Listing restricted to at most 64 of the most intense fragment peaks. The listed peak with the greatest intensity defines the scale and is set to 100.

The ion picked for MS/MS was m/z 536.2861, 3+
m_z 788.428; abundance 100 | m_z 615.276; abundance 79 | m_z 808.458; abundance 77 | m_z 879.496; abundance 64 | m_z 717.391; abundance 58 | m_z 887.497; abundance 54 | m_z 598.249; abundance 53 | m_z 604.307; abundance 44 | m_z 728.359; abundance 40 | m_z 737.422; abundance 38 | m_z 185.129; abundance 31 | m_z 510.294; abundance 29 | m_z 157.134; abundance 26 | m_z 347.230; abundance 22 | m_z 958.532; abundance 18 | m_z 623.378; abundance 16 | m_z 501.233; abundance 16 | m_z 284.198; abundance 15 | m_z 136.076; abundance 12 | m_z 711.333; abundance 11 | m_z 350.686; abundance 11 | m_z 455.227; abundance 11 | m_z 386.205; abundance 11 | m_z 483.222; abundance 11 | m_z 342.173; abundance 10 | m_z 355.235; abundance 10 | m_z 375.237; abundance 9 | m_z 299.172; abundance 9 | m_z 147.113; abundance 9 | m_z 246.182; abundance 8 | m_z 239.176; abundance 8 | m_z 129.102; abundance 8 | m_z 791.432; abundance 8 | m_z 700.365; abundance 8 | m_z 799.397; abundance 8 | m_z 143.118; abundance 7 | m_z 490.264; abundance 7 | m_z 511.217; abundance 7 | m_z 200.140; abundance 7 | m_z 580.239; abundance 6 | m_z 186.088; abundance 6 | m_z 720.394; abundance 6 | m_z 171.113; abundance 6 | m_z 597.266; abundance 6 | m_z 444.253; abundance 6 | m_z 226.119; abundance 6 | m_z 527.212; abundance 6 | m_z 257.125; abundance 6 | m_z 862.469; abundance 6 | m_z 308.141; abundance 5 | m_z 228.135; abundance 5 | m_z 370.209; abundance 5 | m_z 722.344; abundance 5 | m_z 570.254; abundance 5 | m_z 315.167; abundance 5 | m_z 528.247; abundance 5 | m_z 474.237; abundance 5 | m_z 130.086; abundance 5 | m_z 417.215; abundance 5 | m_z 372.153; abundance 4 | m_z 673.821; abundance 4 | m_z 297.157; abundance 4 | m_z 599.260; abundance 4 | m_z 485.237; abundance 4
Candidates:
1. DKAADNIAANLYTVK	near certain, 99%
Modifications: none; Theoretical neutral mass: 1605.8362 Da; Precursor error: +0.1 ppm; Explained intensity: 61%; Bond coverage: 12 of 14; Protein match: Photosynthesis system II assembly factor Ycf48/Hcf136-like domain-containing protein (KIW84_074030, A0A9D4ZY36); Protein's organism: Pisum sativum; Precursor neutral mass: 1605.836 Da; Residues the ladder does not order: D1-A3
Fragment matches: y1-H2O 129.102 | y1-NH3 130.086 | immonium Y 136.076 | y1 147.113 | int IA-CO 157.134 | int IA 185.129 | int AN 186.088 | int KA 200.140 | b2-H2O 226.119 | int NI 228.135 | y2 246.182 | int AAN 257.125 | b3-H2O 297.157 | int NIA 299.172 | b6^2 308.141 | b3 315.167 | y3 347.230 | int NIAA 370.209 | int AADN 372.153 | b4 386.205 | b5-H2O 483.222 | b5 501.233 | y4 510.294 | b6-H2O 597.266 | b6-NH3 598.249 | b6 615.276 | y5 623.378 | a7 700.365 | b7-NH3 711.333 | y6-NH3 720.394 | b7 728.359 | y6 737.422 | y7-NH3 791.432 | b8 799.397 | y7 808.458 | y8-NH3 862.469 | y8 879.496

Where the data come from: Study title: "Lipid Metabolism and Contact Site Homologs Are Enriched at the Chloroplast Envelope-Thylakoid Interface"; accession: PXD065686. Origin (species): Lathyrus oleraceus. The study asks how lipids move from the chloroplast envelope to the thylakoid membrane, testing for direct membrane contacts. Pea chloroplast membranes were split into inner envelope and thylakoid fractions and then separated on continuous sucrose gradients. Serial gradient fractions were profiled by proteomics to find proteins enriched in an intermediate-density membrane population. Sample conditions: material: chloroplast membrane fraction; extract: sucrose gradient membrane fraction, in-gel tryptic digest. Proteins were subjected to digestion with trypsin. The instrument was Orbitrap Eclipse.